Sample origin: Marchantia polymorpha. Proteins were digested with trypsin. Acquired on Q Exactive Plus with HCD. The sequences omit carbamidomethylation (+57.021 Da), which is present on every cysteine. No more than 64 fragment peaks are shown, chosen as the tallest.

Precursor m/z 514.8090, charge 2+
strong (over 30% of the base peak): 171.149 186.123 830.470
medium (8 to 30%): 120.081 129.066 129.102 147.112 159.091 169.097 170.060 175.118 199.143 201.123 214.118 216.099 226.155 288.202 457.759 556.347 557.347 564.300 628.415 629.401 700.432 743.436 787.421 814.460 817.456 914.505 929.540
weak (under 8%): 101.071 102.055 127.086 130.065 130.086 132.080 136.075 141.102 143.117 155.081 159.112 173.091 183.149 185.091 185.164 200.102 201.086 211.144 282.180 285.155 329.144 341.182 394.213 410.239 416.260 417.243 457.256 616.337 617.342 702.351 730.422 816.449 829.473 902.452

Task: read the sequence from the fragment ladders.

Since the precursor at m/z 514.8090 has charge 2+, its neutral mass is 1027.603 Da.

y series (read from the C-terminus; start 19.018, water plus a proton):
y1 175.118: +156.100 = R
y2 288.202: +113.084 = L/I
y3 416.260: +128.058 = Q
y5 628.415: +212.155 = a gap, perhaps L/I + V
y6 743.436: +115.021 = D
y7 830.470: +87.034 = S
y8 929.540: +99.070 = V
Whole peptide (MH+) minus the last y ion: 99.07 = V

So far the sequence reads VVSD[212.155 Da]QLR, with masses in place of the unread parts. Any L could be I.

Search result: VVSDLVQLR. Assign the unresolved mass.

The gap of 212.155 is LV, calculated 212.152.
The whole peptide comes to 1027.603 Da, against 1027.603 measured.

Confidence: very high, 99%
Fragment assignments: 101.071 -> imm. Q; 171.149 -> a2+; 175.118 -> y1+; 199.143 -> b2+; 288.202 -> y2+; 416.260 -> y3+; 628.415 -> y5+; 743.436 -> y6+; 830.470 -> y7+; 929.540 -> y8+